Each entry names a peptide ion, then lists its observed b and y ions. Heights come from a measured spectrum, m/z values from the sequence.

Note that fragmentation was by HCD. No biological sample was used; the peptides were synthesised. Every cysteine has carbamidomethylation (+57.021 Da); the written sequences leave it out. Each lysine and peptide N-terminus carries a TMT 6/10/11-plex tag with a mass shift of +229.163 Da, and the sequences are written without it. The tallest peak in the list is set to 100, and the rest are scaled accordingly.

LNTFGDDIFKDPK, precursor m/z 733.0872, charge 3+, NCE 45
343.254	24	b1
376.276	23	y1
457.297	20	b2
473.328	100	y2
558.345	12	b3
588.355	3	y3
603.387	1	y6²⁺
705.413	4	b4
762.435	2	b5
877.462	7	b6
992.489	17	b7
1105.573	2	b8
1252.641	1	b9

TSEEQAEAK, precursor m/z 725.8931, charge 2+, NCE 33
331.218	58	b1
376.276	53	y1
447.313	100	y2
547.292	54	b3
576.355	44	y3
647.393	42	y4
676.335	70	b4
775.451	48	y5
804.394	43	b5
875.431	50	b6
904.494	41	y6
1004.473	88	b7
1120.568	74	y8

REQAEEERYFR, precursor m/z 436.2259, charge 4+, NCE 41
175.119	100	y1
193.639	22	b1²⁺
243.129	2	y3²⁺
258.161	15	b2²⁺
321.180	38	y4²⁺
322.187	97	y2
357.708	25	b4²⁺
385.701	75	y5²⁺
386.271	4	b1
419.884	21	b8³⁺
422.230	71	b5²⁺
450.222	35	y6²⁺
474.239	3	b9³⁺
485.251	90	y3
486.751	42	b6²⁺
514.743	28	y7²⁺
515.314	36	b2
523.262	5	b10³⁺
550.262	33	y8²⁺
551.272	32	b7²⁺
614.291	15	y9²⁺
643.372	4	b3
678.813	8	y10²⁺
843.452	8	b5
972.495	4	b6
1101.537	2	b7

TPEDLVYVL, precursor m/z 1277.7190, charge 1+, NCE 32
331.218	42	b1
557.313	11	b3
672.340	100	b4
785.424	61	b5
884.493	72	b6
947.508	3	y8
1047.556	53	b7
1146.624	21	b8

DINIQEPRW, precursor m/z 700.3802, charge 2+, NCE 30
205.097	2	y1
345.197	22	b1
458.251	100	y3
572.324	12	b3
587.294	2	y4
598.335	18	b8²⁺
685.408	10	b4
715.352	3	y5
813.467	10	b5
828.436	1	y6
942.509	39	b6
1055.563	6	y8

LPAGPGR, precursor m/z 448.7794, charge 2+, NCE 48
175.119	64	y1
229.130	17	y5²⁺
232.140	5	y2
277.656	2	y6²⁺
329.193	15	y3
343.254	100	b1
386.215	23	y4
440.307	11	b2
457.252	19	y5
511.344	21	b3
554.305	64	y6
568.366	28	b4

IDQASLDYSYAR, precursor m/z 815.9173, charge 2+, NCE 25
175.119	14	y1
343.254	19	b1
458.281	52	b2
586.340	10	b3
657.377	10	b4
659.315	100	y5
744.409	5	b5
774.342	5	y6
857.493	10	b6
972.520	86	b7
974.458	10	y8
1045.495	10	y9
1135.583	5	b8
1173.553	38	y10
1222.615	10	b9
1288.580	29	y11
1385.679	5	b10
1456.716	10	b11

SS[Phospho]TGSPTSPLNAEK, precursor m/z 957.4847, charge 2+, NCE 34
317.202	34	b1
376.276	100	y1
484.201	11	b2
505.318	28	y2
576.355	26	y3
593.337	4	y9²⁺
642.270	4	b4
690.398	30	y4
729.302	6	b5
803.482	5	y5
900.535	63	y6
987.567	21	y7
1088.615	5	y8
1185.668	50	y9
1272.700	8	y10
1329.721	11	y11
1430.769	13	y12

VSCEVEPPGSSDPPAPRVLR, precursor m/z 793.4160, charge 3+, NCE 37
175.119	4	y1
329.239	3	b1
404.761	7	y7²⁺
416.271	1	b2
453.288	100	y8²⁺
576.301	1	b3
705.344	6	b4
723.397	2	y14²⁺
804.412	5	b5
808.515	1	y7
933.455	10	b6
1473.673	2	b12

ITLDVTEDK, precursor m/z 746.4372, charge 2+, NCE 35
343.254	63	b1
376.276	100	y1
444.302	36	b2
491.303	23	y2
557.386	17	b3
620.345	15	y3
672.413	84	b4
721.393	28	y4
771.481	18	b5
820.461	34	y5
872.529	8	b6
935.488	17	y6
1001.572	5	b7
1048.572	10	y7
1116.599	19	b8
1149.620	23	y8

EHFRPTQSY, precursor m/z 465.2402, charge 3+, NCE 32
182.081	84	y1
248.639	7	b2²⁺
269.113	33	y2
359.213	19	b1
400.224	27	b4²⁺
448.751	2	b5²⁺
496.272	21	b2
499.274	52	b6²⁺
563.304	100	b7²⁺
606.820	44	b8²⁺
643.340	5	b3
751.373	2	y6
799.441	3	b4
898.442	2	y7
997.542	1	b6